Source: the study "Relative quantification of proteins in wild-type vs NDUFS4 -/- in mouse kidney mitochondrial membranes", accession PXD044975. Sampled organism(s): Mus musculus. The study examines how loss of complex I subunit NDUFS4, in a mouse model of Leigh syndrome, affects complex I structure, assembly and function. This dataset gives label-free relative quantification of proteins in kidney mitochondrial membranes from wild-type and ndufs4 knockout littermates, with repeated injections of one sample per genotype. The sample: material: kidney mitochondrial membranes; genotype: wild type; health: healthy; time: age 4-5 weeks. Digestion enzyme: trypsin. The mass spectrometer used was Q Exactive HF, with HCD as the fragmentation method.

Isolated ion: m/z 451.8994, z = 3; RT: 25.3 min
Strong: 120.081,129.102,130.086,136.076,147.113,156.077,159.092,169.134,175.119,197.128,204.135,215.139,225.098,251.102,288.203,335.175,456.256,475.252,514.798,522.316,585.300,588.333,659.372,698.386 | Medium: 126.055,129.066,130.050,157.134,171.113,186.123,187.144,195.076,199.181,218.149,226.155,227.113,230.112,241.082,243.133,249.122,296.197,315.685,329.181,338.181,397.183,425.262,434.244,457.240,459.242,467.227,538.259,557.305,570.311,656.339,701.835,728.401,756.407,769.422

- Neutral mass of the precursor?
  Neutral mass = 3 × (m/z − 1.00728) = 1352.676 Da.

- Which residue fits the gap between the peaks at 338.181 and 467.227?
  Taking the difference yields 129.046, in agreement with glutamate (E), residue mass 129.043.

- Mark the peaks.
  129.102 is y1-H2O; 130.086 is y1-NH3; 147.113 is y1; 186.123 is y2-H2O; 204.135 is y2; 225.098 is b2; 315.685 is y6++; 335.175 is y3; 338.181 is b3; 434.244 is y4; 467.227 is b4; 538.259 is b5

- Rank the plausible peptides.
  SHLEAADPVVMGK
Match confidence: confident, 99%

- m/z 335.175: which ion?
  The peak at m/z 335.175 is y3: the last 3 residues (MGK), charge 1+.

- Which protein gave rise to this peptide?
  2-oxoglutarate dehydrogenase complex component E1 (Ogdh, Q60597), residues 375 to 387.